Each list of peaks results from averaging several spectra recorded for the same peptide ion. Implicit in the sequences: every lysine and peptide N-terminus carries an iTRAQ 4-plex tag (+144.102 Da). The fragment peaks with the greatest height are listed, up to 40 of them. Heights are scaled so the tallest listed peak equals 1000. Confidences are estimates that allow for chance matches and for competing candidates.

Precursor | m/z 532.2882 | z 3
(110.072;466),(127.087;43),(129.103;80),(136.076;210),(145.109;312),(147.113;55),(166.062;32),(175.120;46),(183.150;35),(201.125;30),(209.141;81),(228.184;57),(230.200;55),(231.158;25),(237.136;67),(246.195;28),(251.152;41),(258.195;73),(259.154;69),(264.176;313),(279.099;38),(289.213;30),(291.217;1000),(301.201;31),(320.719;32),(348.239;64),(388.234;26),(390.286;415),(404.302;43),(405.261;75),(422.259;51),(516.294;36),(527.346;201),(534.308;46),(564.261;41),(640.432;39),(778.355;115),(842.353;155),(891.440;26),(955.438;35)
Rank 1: NM[Oxidation]GTYDIIHVK
Confidence in the match: 0.99
Other candidates: n/a
Molecular formula: C65[13C]6H115N17[15N]2O20S
Theoretical neutral mass: 1593.8428 Da
Bonds covered: 7 of 10
Order not fixed by the main ion series: M2-T4, Y5-D6
Marked peaks:
mz,ion
110.07,Imm-H
136.08,Imm-Y
145.11,cleaved tag
209.14,int. HV-CO
231.16,a1
237.14,int. HV
251.15,int. IH
259.15,b1
264.18,y3++
279.10,int. YD
291.22,y1
320.72,y4++
390.29,y2
527.35,y3
564.26,b4
640.43,y4
778.36,b6-CH4SO
842.35,b6
891.44,b7-CH4SO
955.44,b7

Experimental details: Origin (species): Plasmodium falciparum. The spectra were recorded with HCD fragmentation.